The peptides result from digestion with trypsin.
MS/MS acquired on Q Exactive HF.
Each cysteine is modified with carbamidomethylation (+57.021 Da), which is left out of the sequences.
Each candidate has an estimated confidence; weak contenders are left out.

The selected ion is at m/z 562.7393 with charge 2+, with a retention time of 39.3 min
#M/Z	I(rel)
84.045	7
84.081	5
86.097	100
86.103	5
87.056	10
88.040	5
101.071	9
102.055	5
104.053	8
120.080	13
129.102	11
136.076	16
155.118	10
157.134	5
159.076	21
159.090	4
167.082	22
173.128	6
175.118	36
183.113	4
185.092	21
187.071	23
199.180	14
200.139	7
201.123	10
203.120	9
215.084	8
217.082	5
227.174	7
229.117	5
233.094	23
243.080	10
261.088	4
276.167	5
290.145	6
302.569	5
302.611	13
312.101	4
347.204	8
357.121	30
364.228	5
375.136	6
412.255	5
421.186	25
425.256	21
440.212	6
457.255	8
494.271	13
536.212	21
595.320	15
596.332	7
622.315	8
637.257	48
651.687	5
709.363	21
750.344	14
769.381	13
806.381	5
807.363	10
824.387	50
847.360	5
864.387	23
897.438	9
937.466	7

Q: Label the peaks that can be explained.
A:
y1 +R 175.118
y2 +D 290.145
y3 +M 421.186
y4 +D 536.212
y5 +T 637.257
y6 +L 750.344
y7 +N 864.387
b2 +EM 261.088
b3 +N 375.136
y7-17 847.360
b2-18 243.080
b3-18 357.121
a1 102.055
a2 233.094
internal TD 217.082
immonium E-18 84.045
immonium L/I 86.097
immonium N 87.056
immonium D 88.040
immonium M 104.053

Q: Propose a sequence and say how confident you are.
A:
1) EMNLTDMDR	0.99

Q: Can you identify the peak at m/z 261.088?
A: m/z 261.088 represents b2, namely the first 2 residues (EM), charge 1+.

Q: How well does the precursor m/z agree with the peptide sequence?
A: m/z (calc) = 562.7392; error = +0.2 ppm.

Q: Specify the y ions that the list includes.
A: y1, y2, y3, y4, y5, y6 and y7.

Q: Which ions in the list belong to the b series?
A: b2 and b3.